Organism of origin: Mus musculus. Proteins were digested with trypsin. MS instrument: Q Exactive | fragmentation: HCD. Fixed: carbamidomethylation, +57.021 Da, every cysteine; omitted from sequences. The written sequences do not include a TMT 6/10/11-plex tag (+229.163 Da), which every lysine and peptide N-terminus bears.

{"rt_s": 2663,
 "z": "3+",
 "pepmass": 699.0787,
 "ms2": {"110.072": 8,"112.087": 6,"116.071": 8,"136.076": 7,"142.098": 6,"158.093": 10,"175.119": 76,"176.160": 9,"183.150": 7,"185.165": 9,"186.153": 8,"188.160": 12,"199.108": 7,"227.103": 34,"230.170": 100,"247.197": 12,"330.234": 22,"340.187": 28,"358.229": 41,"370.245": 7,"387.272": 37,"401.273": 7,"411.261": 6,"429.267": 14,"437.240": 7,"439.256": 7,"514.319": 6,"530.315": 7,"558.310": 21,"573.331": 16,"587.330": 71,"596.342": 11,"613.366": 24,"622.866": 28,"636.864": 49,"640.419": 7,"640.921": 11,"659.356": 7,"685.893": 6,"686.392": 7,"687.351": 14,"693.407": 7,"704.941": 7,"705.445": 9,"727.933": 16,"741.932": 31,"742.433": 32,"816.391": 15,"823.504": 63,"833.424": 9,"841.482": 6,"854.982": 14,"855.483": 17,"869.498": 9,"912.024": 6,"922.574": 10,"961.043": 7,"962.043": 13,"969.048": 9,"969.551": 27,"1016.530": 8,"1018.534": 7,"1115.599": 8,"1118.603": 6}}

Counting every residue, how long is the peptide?
Its length is 14 residues.

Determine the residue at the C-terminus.
Arginine, i.e. R.

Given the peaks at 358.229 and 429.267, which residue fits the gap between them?
For a gap of 71.038, the match is alanine (A), with residue mass 71.037.

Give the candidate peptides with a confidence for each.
{"QAEEEKVPLPELVR": 0.99}

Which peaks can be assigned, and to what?
112.087 → imm R-NH3
158.093 → y1-NH3
175.119 → y1
199.108 → int(PE-CO)
227.103 → int(PE)
230.170 → cleaved tag
330.234 → a1
340.187 → int(LPE)
358.229 → b1
370.245 → y3-NH3
387.272 → y3
401.273 → a2
429.267 → b2
437.240 → int(PLPE)
439.256 → int(PELV)
530.315 → a3
558.310 → b3
587.330 → b6++
596.342 → y5-NH3
613.366 → y5
636.864 → b7++
640.419 → y9++
640.921 → y9++ iso1
659.356 → a4
687.351 → b4
693.407 → precursor-NH3+++
704.941 → y10++
705.445 → y10++ iso1
741.932 → b9++
742.433 → b9++ iso1
816.391 → b5
823.504 → y7
854.982 → b11++
855.483 → b11++ iso1
869.498 → y13++
922.574 → y8

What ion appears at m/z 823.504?
m/z 823.504 = y7; the last 7 residues (PLPELVR), charge 1+.

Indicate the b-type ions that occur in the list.
b1, b2, b3, b4, b5, b6, b7, b9 and b11.

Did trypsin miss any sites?
1: after K6.

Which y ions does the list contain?
y1, y3, y5, y7, y8, y9, y10 and y13.